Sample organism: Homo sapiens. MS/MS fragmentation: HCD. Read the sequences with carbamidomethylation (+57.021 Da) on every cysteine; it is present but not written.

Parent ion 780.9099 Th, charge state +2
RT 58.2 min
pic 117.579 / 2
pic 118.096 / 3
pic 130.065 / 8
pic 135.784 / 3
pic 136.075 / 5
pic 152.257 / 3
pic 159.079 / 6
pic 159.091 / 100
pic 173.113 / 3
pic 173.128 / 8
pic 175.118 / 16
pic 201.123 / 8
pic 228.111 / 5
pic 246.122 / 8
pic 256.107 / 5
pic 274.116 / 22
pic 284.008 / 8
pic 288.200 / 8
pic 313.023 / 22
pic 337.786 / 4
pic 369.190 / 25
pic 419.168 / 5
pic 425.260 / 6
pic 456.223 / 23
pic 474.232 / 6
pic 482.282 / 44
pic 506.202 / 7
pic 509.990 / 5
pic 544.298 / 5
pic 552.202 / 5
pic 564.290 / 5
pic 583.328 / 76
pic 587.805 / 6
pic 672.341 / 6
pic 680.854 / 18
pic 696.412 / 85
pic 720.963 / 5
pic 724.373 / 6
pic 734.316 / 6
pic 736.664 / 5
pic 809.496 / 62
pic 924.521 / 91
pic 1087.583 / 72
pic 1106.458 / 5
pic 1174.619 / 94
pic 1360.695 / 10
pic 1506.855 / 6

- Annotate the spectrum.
  y1 +R = 175.118; y2 +I = 288.200; y3 +H = 425.260; y4 +G = 482.282; y5 +T = 583.328; y6 +L = 696.412; y7 +I = 809.496; y8 +D = 924.521; y9 +Y = 1087.583; y9(2+) = 544.298; y10 +S = 1174.619; y11 +W = 1360.695; y11(2+) = 680.854; y12(2+) +S = 724.373; b2 +LS = 201.123; b4 +WS = 474.232; y11-17(2+) = 672.341; b3-18 = 369.190; b4-18 = 456.223; b6-18 = 734.316; a2 = 173.128; int. SW-28 = 246.122; int. SW-18 = 256.107; int. SW = 274.116; int. WSYD = 552.202; imm Y = 136.075; imm W = 159.091

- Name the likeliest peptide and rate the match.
  1. LSWSYDILTGHIR - near certain